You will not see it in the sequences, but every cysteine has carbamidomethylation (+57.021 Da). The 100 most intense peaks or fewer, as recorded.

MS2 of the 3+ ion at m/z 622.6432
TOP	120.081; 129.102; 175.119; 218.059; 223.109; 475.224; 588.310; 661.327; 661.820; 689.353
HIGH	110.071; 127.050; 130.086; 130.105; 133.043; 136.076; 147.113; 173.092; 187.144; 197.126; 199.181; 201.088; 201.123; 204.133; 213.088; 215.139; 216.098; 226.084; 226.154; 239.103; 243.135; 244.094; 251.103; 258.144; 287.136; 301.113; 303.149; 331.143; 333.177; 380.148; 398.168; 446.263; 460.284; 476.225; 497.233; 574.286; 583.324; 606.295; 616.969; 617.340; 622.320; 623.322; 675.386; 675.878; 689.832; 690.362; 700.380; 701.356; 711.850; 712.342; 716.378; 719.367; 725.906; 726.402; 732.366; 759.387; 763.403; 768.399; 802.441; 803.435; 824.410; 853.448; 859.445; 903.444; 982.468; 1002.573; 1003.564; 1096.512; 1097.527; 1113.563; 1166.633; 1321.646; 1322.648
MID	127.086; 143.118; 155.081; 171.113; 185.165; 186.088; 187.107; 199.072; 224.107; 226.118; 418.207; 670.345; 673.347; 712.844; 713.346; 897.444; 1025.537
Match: CGILTPKDDFLCLEGK, probability 99%
Molecular formula: C81H132N20O26S2
Organism: Mus musculus
Residues the ladder does not order: P6-K7, D8-F10
Fragment ions: 218.059 [b2], 129.102 [y1-H2O], 661.327 [y11^2], 120.081 [imm(F)], 331.143 [b3], 147.113 [y1], 204.133 [y2], 711.850 [y12^2], 133.043 [a1], 606.295 [y5], 759.387 [y13-H2O^2], 1096.512 [y9], 853.448 [y15^2], 1321.646 [y11], 130.086 [y1-NH3], 1322.648 [y11 isotope], 616.969 [precursor-NH3^3], 333.177 [y3], 768.399 [y13^2], 303.149 [a3], 719.367 [y6], 701.356 [y6-H2O], 446.263 [y4], 982.468 [b9-H2O], 130.105 [y1-H2O isotope], 187.107 [y2-NH3]

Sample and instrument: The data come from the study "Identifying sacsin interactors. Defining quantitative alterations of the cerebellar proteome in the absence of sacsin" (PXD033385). The study's record names Homo sapiens and Mus musculus. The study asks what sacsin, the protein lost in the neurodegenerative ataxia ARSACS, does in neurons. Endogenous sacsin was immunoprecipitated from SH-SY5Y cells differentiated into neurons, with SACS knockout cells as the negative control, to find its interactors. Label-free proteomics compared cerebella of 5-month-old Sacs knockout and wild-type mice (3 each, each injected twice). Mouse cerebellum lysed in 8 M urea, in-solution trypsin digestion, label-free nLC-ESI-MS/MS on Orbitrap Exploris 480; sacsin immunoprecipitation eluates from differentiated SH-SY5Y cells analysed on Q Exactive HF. Sample details: strain: C57BL/6; material: cerebellum; genotype: Sacs knockout; extract: whole tissue lysate (8 M urea); method: Orbitrap Exploris 480. Peptides were produced with trypsin as the protease. Fragmentation method: HCD.